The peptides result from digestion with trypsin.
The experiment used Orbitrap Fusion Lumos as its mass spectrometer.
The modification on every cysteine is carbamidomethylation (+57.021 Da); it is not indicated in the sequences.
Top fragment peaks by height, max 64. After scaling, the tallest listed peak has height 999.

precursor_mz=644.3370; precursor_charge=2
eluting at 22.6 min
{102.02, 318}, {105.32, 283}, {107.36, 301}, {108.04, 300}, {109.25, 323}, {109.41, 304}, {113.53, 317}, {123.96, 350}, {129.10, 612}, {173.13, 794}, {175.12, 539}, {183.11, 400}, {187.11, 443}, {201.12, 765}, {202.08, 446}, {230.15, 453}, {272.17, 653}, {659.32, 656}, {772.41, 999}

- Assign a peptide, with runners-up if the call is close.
    LSTDVINSWPR, very high, 99%

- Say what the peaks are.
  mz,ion
173.13,a2
175.12,y1
183.11,b2-H2O
201.12,b2
272.17,y2
659.32,y5
772.41,y6

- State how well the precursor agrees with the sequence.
  Compared with the calculated m/z (644.3382), the error amounts to -1.9 ppm.

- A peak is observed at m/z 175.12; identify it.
  Peak m/z 175.12 -> y1: the last residue (R), charge 1+.